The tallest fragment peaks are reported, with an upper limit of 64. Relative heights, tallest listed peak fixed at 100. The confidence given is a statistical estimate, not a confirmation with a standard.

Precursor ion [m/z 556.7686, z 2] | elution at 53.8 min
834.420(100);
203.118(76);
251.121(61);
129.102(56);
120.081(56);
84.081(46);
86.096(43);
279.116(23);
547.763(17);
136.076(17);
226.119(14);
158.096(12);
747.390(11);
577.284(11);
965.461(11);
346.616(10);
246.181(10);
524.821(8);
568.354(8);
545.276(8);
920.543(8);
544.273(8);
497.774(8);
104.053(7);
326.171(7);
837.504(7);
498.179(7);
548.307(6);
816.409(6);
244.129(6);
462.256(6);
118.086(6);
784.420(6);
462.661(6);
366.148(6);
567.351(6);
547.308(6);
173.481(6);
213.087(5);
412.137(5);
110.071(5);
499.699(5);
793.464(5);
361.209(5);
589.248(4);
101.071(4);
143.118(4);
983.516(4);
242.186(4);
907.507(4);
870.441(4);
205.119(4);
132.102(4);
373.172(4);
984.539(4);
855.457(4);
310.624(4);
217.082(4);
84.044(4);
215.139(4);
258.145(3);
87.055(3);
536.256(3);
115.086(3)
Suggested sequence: FMSGIDTDKV (99%)
PTMs: none
Monoisotopic mass: 1111.5220 Da
Precursor error: +0.6 ppm
Protein: Vacuolar protein sorting-associated protein 33A (VPS33A, Q96AX1)
Residues: 380-389
Measured neutral mass: 1111.523 Da
Order taken from the database: G4-I5
Ions assigned:
118.086 → y1
246.181 → y2
361.209 → y3
462.256 → y4
577.284 → y5
747.390 → y7
834.420 → y8
965.461 → y9
279.116 → b2
366.148 → b3
536.256 → b5
816.409 → y8-H2O
251.121 → a2
547.763 → precursor-H2O++
217.082 → DT internal
244.129 → DK internal
258.145 → SGI internal
373.172 → SGID internal
84.081 → immonium K-NH3
86.096 → immonium L/I
104.053 → immonium M
120.081 → immonium F

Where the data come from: Sample from Homo sapiens. Sample details: run type: fraction series; strain: SK-N-MC expressing HLA-A*02:01; material: cells; health: Ewing sarcoma; treatment: interferon gamma; dose: 100 IU/mL; time: 24 h; extract: HLA class I peptides (bb7.2 immunoprecipitation); fraction: 7. Protease treatment was omitted before the peptides were measured. Measured on Orbitrap Fusion (HCD).